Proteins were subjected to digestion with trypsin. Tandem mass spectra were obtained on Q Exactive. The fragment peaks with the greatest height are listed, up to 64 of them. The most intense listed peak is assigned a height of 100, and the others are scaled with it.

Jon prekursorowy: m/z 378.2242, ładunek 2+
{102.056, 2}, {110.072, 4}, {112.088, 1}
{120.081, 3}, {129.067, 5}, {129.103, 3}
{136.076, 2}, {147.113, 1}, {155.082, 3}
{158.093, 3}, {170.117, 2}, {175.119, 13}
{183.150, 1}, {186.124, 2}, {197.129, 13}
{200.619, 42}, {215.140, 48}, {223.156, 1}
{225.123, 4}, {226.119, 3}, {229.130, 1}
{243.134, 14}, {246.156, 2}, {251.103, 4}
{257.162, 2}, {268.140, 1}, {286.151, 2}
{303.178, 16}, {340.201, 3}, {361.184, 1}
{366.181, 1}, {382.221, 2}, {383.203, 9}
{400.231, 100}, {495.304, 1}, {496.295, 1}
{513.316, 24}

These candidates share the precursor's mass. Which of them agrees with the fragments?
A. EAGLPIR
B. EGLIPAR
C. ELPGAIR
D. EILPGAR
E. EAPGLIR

EILPGAR, listed as D. b and y ions matched to peaks: 1 for A, 2 for B, 4 for C, 8 for D and 1 for E.

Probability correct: 99%
Annotated peaks: 102.06 is a1, 112.09 is Imm-R-NH3, 129.07 is internal-GA, 155.08 is internal-PG, 158.09 is y1-NH3, 175.12 is y1, 200.62 is y4++, 215.14 is a2, 225.12 is b2-H2O, 226.12 is internal-PGA, 229.13 is y2-NH3, 243.13 is b2, 246.16 is y2, 257.16 is y5++, 286.15 is y3-NH3, 303.18 is y3, 382.22 is y4-H2O, 383.20 is y4-NH3, 400.23 is y4, 513.32 is y5